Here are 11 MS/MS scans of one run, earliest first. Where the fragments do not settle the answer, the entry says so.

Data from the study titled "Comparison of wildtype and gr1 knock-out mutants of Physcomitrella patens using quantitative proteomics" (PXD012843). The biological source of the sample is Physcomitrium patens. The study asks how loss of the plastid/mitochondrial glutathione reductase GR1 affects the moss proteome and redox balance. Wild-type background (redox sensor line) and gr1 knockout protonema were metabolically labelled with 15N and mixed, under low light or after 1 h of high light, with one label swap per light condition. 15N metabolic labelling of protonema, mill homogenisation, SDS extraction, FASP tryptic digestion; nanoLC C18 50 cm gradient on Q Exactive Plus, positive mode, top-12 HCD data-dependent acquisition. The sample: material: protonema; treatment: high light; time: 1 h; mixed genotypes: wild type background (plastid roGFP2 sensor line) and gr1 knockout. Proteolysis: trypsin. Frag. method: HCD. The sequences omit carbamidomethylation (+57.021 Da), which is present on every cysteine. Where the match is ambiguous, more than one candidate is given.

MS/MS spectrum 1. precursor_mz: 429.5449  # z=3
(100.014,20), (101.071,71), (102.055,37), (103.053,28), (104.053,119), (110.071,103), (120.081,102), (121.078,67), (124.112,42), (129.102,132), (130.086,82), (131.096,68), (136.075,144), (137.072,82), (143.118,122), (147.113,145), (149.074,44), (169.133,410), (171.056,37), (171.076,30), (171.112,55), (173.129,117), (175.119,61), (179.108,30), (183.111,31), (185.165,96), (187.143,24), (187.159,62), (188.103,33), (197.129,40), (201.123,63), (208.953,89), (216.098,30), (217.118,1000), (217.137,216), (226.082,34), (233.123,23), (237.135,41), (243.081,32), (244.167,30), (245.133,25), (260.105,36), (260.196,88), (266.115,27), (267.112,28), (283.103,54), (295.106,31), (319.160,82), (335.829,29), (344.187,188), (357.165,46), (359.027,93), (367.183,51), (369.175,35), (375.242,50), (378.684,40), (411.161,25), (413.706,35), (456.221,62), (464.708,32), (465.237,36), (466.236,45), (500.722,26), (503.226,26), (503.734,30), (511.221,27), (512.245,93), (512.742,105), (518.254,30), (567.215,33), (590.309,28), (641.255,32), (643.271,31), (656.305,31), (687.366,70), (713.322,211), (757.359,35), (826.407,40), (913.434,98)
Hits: {"LMQSIGAEHGDK at M+1": 0.98}
Molecular formula: C53H88N16O19S; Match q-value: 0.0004; From protein: NADP-dependent oxidoreductase domain-containing protein (LOC112292578, A0A2K1JC75)
Fragment assignments:
101.071	Imm-Q
102.055	Imm-E
104.053	Imm-M
110.071	Imm-H
129.102	y(1)-H2O
130.086	y(1)-NH3
147.113	y(1)
217.137	a(2)
245.133	b(2)
319.160	y(3)
357.165	y(7)^2
413.706	y(8)^2
456.221	y(4)
512.245	y(10)-H2O^2
512.742	b(10)^2
656.305	y(6)
713.322	y(7)
826.407	y(8)
913.434	y(9)

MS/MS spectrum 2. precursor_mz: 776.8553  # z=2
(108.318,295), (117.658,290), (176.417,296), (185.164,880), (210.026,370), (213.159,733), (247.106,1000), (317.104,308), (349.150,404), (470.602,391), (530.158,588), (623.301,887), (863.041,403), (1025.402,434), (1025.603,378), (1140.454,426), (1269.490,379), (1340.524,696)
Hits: {"VLAEDCNQPDYTK": 0.90}
Molecular formula: C65H101N17O25S; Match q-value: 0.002; Termini: one end was not made by the enzyme
Fragment assignments:
185.164	a(2)
213.159	b(2)
623.301	y(5)
1140.454	y(9)
1269.490	y(10)
1340.524	y(11)

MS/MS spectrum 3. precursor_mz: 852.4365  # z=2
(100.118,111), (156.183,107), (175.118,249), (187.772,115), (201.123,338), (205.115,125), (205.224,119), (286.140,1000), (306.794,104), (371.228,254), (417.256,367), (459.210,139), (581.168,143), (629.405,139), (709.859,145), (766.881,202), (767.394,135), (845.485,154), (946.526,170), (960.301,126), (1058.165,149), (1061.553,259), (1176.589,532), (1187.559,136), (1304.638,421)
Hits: {"VADIQDDTSEIVGGKR at M+1": 0.99}
Molecular formula: C70H119N21O28; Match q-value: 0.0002
Fragment assignments:
175.118	y(1)
286.140	b(3)
417.256	y(4)
629.405	y(6)
766.881	y(14)^2
845.485	y(8)
946.526	y(9)
1061.553	y(10)
1176.589	y(11)
1187.559	b(11)
1304.638	y(12)

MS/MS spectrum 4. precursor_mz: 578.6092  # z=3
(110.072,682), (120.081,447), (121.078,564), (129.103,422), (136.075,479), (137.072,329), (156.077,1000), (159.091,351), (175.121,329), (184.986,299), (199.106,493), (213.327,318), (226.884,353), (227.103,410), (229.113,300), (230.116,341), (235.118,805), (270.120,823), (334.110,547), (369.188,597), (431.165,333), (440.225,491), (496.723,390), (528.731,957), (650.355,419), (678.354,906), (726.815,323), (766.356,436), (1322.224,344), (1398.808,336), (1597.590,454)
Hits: {"HPSLSGVPEGM(+15.99)WAVGGH": 0.90}
Molecular formula: C76H112N22O23S; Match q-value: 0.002; From protein: Alpha/beta hydrolase fold-5 domain-containing protein (LOC112282501, A0A2K1KHY0); Termini: one end was not made by the enzyme
Fragment assignments:
110.072	Imm-H
156.077	y(1)
159.091	Imm-W
199.106	PE-CO internal
227.103	PE internal
235.118	b(2)
270.120	y(3)
369.188	y(4)
440.225	y(5)
528.731	y(10)^2
678.354	b(7)

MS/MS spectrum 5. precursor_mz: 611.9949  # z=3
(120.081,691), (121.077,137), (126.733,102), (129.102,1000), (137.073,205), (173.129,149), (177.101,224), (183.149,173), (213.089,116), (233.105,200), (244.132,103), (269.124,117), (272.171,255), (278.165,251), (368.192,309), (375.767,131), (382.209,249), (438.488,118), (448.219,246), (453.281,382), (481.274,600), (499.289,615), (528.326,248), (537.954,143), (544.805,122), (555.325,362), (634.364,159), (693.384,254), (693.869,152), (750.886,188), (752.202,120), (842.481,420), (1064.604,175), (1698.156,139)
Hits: {"GFKDPAEFVNSIQKPR at M+1": 0.90}
Molecular formula: C83H129N23O24; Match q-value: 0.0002; From protein: 6-phosphogluconate dehydrogenase, decarboxylating (LOC112289741, A9U2X9)
Fragment assignments:
120.081	Imm-F
177.101	a(2)
272.171	y(2)
448.219	b(4)
528.326	y(4)
544.805	y(9)^2
693.384	y(12)^2
750.886	y(13)^2
842.481	y(7)

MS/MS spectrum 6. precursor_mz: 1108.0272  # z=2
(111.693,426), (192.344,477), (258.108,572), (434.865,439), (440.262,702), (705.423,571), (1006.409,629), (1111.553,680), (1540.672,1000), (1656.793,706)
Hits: {"EQFGIVADQDSPTGEEAPAPR at M+1": 0.60}
Fragment assignments:
258.108	b(2)
440.262	y(4)
1111.553	y(11)
1540.672	y(15)

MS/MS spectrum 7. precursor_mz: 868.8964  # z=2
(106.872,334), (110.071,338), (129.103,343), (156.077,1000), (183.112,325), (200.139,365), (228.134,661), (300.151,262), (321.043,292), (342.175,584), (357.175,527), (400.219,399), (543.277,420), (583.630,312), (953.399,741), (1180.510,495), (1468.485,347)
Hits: {"AGVEAENLAEM(+15.99)YTSVH": 0.90}
Molecular formula: C73H113N19O28S; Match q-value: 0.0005; From protein: Large ribosomal subunit protein uL18 C-terminal eukaryotes domain-containing protein (LOC112288928, A9TXS7); Termini: one end was not made by the enzyme
Fragment assignments:
110.071	Imm-H
156.077	y(1)
200.139	a(3)
228.134	b(3)
300.151	VEA internal
342.175	y(3)
357.175	b(4)
953.399	y(8)
1180.510	y(10)

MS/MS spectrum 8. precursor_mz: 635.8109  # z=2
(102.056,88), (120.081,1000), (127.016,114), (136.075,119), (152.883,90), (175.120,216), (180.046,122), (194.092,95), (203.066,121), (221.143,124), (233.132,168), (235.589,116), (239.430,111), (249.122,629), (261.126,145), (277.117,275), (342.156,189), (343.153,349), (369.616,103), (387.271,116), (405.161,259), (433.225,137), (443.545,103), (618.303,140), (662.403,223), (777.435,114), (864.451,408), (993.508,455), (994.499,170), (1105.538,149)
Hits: {"FEESDFQVLR at M+1": 0.99}
Molecular formula: C57H84N14O19; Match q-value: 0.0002; From protein: V-type proton ATPase subunit H (LOC112291446, A9RPX6)
Fragment assignments:
102.056	Imm-E
120.081	Imm-F
175.120	y(1)
203.066	SD internal
249.122	a(2)
277.117	b(2)
387.271	y(3)
662.403	y(5)
777.435	y(6)
864.451	y(7)
993.508	y(8)
1105.538	y(9)-NH3

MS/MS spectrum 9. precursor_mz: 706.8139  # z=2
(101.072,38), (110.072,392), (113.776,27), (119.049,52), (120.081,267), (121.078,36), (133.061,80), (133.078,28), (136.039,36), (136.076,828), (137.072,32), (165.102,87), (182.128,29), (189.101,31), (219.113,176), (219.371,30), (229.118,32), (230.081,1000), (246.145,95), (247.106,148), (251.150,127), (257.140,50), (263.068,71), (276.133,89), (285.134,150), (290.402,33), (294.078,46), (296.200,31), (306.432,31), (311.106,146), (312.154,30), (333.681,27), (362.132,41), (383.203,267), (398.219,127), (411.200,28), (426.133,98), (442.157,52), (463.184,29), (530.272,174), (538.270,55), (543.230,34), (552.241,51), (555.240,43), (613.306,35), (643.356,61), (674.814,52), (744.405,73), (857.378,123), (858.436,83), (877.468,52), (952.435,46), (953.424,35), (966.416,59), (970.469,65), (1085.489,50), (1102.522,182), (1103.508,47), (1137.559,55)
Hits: {"YM(+15.99)DENTIFHLN": 0.99}
Molecular formula: C62H89N15O21S; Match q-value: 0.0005; Termini: one end was not made by the enzyme
Fragment assignments:
110.072	Imm-H
120.081	Imm-F
133.061	y(1)
136.076	Imm-Y
229.118	y(2)-NH3
246.145	y(2)
247.106	b(2)-CH4SO
251.150	HL internal
257.140	FH-CO internal
263.068	M(+15.99)D internal
285.134	FH internal
311.106	b(2)
362.132	b(3)-CH4SO
383.203	y(3)
398.219	IFH internal
426.133	b(3)
530.272	y(4)
643.356	y(5)
674.814	p-CH4SO^2
744.405	y(6)
966.416	b(8)-CH4SO
970.469	y(8)-NH3
1085.489	y(9)-NH3
1102.522	y(9)

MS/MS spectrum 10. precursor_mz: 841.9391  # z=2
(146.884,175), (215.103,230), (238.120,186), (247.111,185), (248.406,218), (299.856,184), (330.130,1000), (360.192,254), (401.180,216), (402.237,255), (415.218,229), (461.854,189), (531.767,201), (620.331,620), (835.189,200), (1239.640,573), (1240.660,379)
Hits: {"VDDLPGIEALQEPGTK at M+1": 0.90}
Molecular formula: C73H120N18O27; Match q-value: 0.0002; From protein: Phospholipase A-2-activating protein (LOC112290545, A0A2K1JMQ7)
Fragment assignments:
215.103	b(2)
330.130	b(3)
402.237	y(4)
620.331	y(12)^2
1239.640	y(12)

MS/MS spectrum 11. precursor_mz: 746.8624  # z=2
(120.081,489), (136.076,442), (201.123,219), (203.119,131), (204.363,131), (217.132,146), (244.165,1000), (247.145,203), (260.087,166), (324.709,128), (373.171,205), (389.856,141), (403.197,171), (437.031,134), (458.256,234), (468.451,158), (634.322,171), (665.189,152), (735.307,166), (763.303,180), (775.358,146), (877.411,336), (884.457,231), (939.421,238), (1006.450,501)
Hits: {"LSDGIEGWAGFDPK at M+1": 0.90}
Molecular formula: C68H98N16O22; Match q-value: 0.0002; From protein: Cytochrome P450 (LOC112281394, A9ST64)
Fragment assignments:
120.081	Imm-F
201.123	b(2)
244.165	y(2)
260.087	SDG internal
373.171	b(4)
634.322	y(6)
877.411	y(8)
1006.450	y(9)